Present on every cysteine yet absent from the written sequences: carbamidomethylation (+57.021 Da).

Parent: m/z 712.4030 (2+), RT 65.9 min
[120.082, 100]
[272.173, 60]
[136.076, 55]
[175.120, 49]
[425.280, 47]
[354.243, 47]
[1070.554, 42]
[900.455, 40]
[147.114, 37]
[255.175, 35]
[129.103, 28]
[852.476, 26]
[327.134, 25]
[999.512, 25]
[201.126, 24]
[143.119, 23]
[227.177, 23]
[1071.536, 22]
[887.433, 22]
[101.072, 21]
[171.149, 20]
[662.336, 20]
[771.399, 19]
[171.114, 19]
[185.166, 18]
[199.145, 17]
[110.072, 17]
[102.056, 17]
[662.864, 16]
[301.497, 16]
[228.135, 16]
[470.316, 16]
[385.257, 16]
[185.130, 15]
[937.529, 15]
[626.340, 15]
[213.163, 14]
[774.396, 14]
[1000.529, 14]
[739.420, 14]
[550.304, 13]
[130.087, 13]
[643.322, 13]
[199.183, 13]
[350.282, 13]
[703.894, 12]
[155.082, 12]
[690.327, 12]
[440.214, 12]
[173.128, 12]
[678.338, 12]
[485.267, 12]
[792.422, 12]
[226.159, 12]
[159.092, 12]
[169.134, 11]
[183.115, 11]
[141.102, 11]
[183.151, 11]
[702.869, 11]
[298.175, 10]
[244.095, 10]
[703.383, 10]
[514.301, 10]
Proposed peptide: [Formyl]-LIVAVEQEEIPR
Confidence in the match: 85%
Could also be: none of these 15%
Calculated monoisotopic mass: 1422.7718 Da; Error: +13.8 ppm; Species: Homo sapiens; Measured neutral mass: 1422.791 Da
Peak annotations: 175.12 y1, 272.17 y2, 385.26 y3, 514.30 y4, 771.40 y6, 900.46 y7, 999.51 y8, 1070.55 y9, 255.18 b2, 354.24 b3, 425.28 b4, 227.18 a2, 703.38 p-H2O 2+, 703.89 p-NH3 2+, 101.07 immonium Q, 102.06 immonium E

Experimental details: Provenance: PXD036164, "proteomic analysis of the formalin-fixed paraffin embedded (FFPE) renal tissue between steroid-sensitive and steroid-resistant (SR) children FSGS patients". Sample source (organism): Homo sapiens. Conditions of this sample: material: kidney biopsy, formalin-fixed paraffin-embedded; clinical group: focal segmental glomerulosclerosis (children). Proteolysis: trypsin. These are HCD spectra acquired on Q Exactive HF.